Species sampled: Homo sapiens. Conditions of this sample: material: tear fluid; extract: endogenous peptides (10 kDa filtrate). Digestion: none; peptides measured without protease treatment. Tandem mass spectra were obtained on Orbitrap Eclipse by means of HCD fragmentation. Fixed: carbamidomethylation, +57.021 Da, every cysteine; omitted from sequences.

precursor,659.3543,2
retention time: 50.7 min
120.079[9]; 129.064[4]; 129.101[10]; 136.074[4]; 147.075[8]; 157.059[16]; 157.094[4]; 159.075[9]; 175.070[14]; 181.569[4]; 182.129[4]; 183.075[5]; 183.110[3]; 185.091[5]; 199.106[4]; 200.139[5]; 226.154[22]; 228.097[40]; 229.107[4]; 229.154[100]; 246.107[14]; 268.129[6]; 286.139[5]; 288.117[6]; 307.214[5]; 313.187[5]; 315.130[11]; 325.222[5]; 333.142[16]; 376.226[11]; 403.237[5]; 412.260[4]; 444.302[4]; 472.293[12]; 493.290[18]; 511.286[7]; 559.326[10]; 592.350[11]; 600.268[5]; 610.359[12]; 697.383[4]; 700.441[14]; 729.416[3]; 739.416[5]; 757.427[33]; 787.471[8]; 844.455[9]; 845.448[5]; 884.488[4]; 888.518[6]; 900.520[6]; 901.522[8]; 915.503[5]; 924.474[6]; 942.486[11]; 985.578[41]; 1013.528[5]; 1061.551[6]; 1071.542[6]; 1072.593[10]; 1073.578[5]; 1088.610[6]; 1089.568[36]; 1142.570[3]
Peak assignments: 120.079: Imm-F; 147.075: a2; 157.059: b2-H2O; 159.075: int SA; 175.070: b2; 185.091: int SP; 199.106: int PT; 226.154: int PK; 228.097: b3-H2O; 229.154: y2; 246.107: b3; 268.129: int SPT-H2O; 286.139: int SPT; 313.187: int SPK; 315.130: b4-H2O; 325.222: int PKV; 333.142: b4; 376.226: y3; 472.293: int PKVF; 493.290: y9 2+; 511.286: int PTSPK; 600.268: b7-H2O; 610.359: int PTSPKV; 700.441: y6; 787.471: y7; 888.518: y8; 924.474: b10-H2O; 942.486: b10; 985.578: y9; 1071.542: b11-H2O; 1072.593: y10; 1089.568: b11
Peptide call: SSASPTSPKVFPL (secure)
Modified residues: none; Chemical formula: C60H96N14O19; Mass error: -2.7 ppm; Bond coverage: 8 of 12; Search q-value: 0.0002; From protein: Immunoglobulin alpha-2 heavy chain (P0DOX2); Residues: 114-126; Precursor neutral mass: 1316.694 Da